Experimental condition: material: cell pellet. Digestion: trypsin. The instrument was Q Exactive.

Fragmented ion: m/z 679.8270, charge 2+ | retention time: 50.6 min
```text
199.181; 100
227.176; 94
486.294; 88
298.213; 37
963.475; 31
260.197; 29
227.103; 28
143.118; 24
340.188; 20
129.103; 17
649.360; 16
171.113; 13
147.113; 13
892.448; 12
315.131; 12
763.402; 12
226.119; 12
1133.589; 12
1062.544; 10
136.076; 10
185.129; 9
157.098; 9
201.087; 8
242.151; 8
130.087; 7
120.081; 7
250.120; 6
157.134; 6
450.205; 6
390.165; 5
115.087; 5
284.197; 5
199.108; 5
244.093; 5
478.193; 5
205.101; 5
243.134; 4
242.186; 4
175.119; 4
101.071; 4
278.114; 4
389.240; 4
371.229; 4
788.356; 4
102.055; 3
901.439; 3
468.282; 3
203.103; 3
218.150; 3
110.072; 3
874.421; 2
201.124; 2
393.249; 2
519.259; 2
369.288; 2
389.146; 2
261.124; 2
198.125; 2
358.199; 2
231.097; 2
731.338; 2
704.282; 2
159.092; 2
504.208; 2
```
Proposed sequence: TMPQIGPDWDAK
Probability: 90%
Calculated monoisotopic mass: 1357.6336 Da | Precursor mass error: +4.3 ppm | Backbone bonds with an ion: 6 of 11 | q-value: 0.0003 | Protein match: Membrane protein insertase YidC (yidC, A0AA87TFL3) | Residues: 215-226 | Residues whose order the peaks leave open: T1-Q4, P7-D8, W9-D10
Identified fragments:
```text
199.181; 100 <?>
227.176; 94 <?>
486.294; 88 <?>
298.213; 37 <?>
963.475; 31 <?>
260.197; 29 <?>
227.103; 28 <?>
143.118; 24 <?>
340.188; 20 <?>
129.103; 17 <y(1)-H2O>
649.360; 16 <?>
171.113; 13 <?>
147.113; 13 <y(1)>
892.448; 12 <?>
315.131; 12 <?>
763.402; 12 <?>
226.119; 12 <?>
1133.589; 12 <?>
1062.544; 10 <?>
136.076; 10 <?>
185.129; 9 <?>
157.098; 9 <?>
201.087; 8 <?>
242.151; 8 <?>
130.087; 7 <y(1)-NH3>
120.081; 7 <?>
250.120; 6 <?>
157.134; 6 <?>
450.205; 6 <?>
390.165; 5 <?>
115.087; 5 <?>
284.197; 5 <?>
199.108; 5 <?>
244.093; 5 <?>
478.193; 5 <?>
205.101; 5 <a(2)>
243.134; 4 <?>
242.186; 4 <?>
175.119; 4 <?>
101.071; 4 <imm. Q>
278.114; 4 <?>
389.240; 4 <?>
371.229; 4 <?>
788.356; 4 <y(7)>
102.055; 3 <?>
901.439; 3 <y(8)>
468.282; 3 <?>
203.103; 3 <?>
218.150; 3 <y(2)>
110.072; 3 <?>
874.421; 2 <?>
201.124; 2 <y(2)-NH3>
393.249; 2 <?>
519.259; 2 <y(4)>
369.288; 2 <?>
389.146; 2 <?>
261.124; 2 <?>
198.125; 2 <?>
358.199; 2 <?>
231.097; 2 <?>
731.338; 2 <y(6)>
704.282; 2 <?>
159.092; 2 <imm. W>
504.208; 2 <?>
```
Looks chimeric with: LLAVAENYPELK, charge 2, m/z 680.38; its peaks: b(2) 227.176, y(2) 260.197, b(3) 298.213, y(3) 389.240, y(4) 486.294, y(5) 649.360, y(6) 763.402, y(7) 892.448, y(8) 963.475, y(9) 1062.544, y(10) 1133.589